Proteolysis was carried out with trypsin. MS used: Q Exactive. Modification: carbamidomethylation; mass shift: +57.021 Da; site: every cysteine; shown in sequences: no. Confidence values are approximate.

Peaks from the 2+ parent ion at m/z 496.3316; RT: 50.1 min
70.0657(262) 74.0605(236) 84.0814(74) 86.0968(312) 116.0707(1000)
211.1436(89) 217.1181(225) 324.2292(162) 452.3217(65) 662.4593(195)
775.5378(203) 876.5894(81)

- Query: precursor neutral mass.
  A neutral mass of 990.649 Da follows from (m/z − 1.00728) × 2.

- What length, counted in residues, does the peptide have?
  9 residues.

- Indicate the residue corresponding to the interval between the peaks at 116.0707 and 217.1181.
  The residue mass of threonine (T) is 101.0477, which matches the gap of 101.0474.

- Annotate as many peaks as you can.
  * 70.0657 = P immonium
* 74.0605 = T immonium
* 84.0814 = K-NH3 immonium
* 86.0968 = L/I immonium
* 116.0707 = y1+
* 211.1436 = int PL
* 217.1181 = y2+
* 324.2292 = int PLL
* 452.3217 = b4+
* 662.4593 = b6+
* 775.5378 = b7+
* 876.5894 = b8+

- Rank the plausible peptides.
  KPLLPLLTP, probability 0.99

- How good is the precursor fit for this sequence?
  The expected m/z is 496.3312, making the error +0.9 ppm.